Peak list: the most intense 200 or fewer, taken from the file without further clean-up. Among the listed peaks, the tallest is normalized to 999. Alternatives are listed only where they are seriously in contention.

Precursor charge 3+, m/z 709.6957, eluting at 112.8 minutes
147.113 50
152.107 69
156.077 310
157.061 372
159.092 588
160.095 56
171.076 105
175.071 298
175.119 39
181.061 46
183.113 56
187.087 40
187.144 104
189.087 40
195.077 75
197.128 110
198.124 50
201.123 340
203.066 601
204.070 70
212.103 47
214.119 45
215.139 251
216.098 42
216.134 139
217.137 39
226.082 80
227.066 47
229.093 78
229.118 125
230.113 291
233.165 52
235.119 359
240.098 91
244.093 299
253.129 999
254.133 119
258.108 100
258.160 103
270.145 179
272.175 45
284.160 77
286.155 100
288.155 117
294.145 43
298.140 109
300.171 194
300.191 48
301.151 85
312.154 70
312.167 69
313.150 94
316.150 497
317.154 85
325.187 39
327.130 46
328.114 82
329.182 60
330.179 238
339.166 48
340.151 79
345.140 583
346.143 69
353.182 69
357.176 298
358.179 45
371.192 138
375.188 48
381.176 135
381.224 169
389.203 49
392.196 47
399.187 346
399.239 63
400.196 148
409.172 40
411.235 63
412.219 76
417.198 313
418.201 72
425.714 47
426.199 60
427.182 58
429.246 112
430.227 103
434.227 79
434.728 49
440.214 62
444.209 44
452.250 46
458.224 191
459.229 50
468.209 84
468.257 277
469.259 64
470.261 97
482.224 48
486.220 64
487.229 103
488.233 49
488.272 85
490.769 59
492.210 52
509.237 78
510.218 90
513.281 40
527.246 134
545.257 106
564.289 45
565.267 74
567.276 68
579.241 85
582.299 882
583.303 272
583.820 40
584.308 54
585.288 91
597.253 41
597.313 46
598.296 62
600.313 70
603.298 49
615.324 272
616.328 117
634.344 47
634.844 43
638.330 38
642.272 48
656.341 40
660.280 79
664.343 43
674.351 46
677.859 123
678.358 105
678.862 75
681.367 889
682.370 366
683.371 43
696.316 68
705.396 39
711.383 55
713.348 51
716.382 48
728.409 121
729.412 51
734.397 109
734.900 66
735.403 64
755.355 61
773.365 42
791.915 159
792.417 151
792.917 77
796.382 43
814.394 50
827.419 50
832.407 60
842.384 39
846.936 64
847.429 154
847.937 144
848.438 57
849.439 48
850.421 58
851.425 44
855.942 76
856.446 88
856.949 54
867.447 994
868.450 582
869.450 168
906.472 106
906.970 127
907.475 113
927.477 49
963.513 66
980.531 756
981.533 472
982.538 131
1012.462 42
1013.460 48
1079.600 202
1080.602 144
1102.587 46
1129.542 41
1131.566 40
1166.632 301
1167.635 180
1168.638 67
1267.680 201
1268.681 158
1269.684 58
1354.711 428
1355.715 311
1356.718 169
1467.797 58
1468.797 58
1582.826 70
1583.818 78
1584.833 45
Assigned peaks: y1 = 156.077, y2 = 253.129, y3 = 381.224, y4 = 468.257, y5 = 582.299, y6 = 681.367, y7 = 867.447, y7²⁺ = 434.227, y8 = 980.531, y8²⁺ = 490.769, y9 = 1079.600, y10 = 1166.632, y10²⁺ = 583.820, y11 = 1267.680, y11²⁺ = 634.344, y12 = 1354.711, y12²⁺ = 677.859, y13 = 1467.797, y13²⁺ = 734.397, y14 = 1582.826, y14²⁺ = 791.915, y15²⁺ = 855.942, y16²⁺ = 906.472, b2 = 203.066, b3 = 316.150, b4 = 417.198, b5 = 545.257, b6 = 660.280, b7 = 773.365, y2-H2O = 235.119, y5-H2O = 564.289, y6-NH3 = 664.343, y7-NH3 = 850.421, y7-NH3²⁺ = 425.714, y8-NH3 = 963.513, y15-H2O²⁺ = 846.936, y15-NH3²⁺ = 847.429, b3-H2O = 298.140, b4-H2O = 399.187, b5-H2O = 527.246, b6-H2O = 642.272, b7-H2O = 755.355, b8-H2O = 842.384, b11-H2O = 1129.542, a2 = 175.071, a3 = 288.155, a4 = 389.203, int. ST-H2O = 171.076, int. IS-H2O = 183.113, int. LT-CO = 187.144, int. ST = 189.087, int. LT-H2O = 197.128, int. SK-H2O = 198.124, int. IS = 201.123, int. TQ-H2O = 212.103, int. VN = 214.119, int. LT = 215.139, int. QD-CO = 216.098, int. SK = 216.134, int. DL = 229.118, int. TQ = 230.113, int. QD = 244.093, int. WV-CO = 258.160, int. LW-CO = 272.175, int. WV = 286.155, int. LW = 300.171, int. SVL = 300.191, int. VNS = 301.151, int. NSK-H2O = 312.167, int. TQD-H2O = 327.130, int. NSK = 330.179, int. TQD = 345.140, int. QDI = 357.176, int. STSV = 375.188, int. VLW = 399.239, int. WVN = 400.196, int. VNSK = 429.246, int. QDIS = 444.209, int. DLTQ = 458.224, int. WVNS = 487.229, int. LWVN = 513.281, imm W = 159.092, imm W isotope = 160.095, b2 isotope = 204.070, int. SK isotope = 217.137, y2 isotope = 254.133, b3 isotope = 317.154, int. TQD isotope = 346.143, int. QDI isotope = 358.179, b4 isotope = 418.201, y7²⁺ isotope = 434.728, int. DLTQ isotope = 459.229, y4 isotope = 469.259, int. WVNS isotope = 488.233, y5 isotope = 583.303, y5 2nd isotope = 584.308, y11²⁺ isotope = 634.844, y12²⁺ isotope = 678.358, y12²⁺ 2nd isotope = 678.862, y6 isotope = 682.370, y6 2nd isotope = 683.371, y13²⁺ isotope = 734.900, y13²⁺ 2nd isotope = 735.403, y14²⁺ isotope = 792.417, y14²⁺ 2nd isotope = 792.917, y15-NH3²⁺ isotope = 847.937, y15-NH3²⁺ 2nd isotope = 848.438, y7-NH3 isotope = 851.425, y15²⁺ isotope = 856.446, y15²⁺ 2nd isotope = 856.949, y7 isotope = 868.450, y7 2nd isotope = 869.450, y16²⁺ isotope = 906.970, y16²⁺ 2nd isotope = 907.475, y8 isotope = 981.533, y8 2nd isotope = 982.538, y9 isotope = 1080.602, y10 isotope = 1167.635, y10 2nd isotope = 1168.638, y11 isotope = 1268.681, y11 2nd isotope = 1269.684, y12 isotope = 1355.715, y12 2nd isotope = 1356.718, y13 isotope = 1468.797, y14 isotope = 1583.818, y14 2nd isotope = 1584.833
First choice: SDLTQDISTSVLWVNSKPH
Conf.: near certain
Other candidates: -
PTMs: none
Molecular formula: C93H147N25O32
Precursor error: +0.4 ppm
Bond coverage: 17 of 18
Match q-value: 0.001
Protein: Glycine N-methyltransferase (gnmt, A0A8P4JUS2)
Residues: 207-225
Organism: Dicentrarchus labrax
Termini: one end was not made by the enzyme
Residues the ladder does not order: S1-D2

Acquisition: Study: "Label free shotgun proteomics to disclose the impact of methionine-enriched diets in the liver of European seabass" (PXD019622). Taxonomy: Dicentrarchus labrax. Recorded for this sample: material: liver; time: 85 days of feeding. Digestion enzyme: trypsin. The instrument in this experiment was Q Exactive.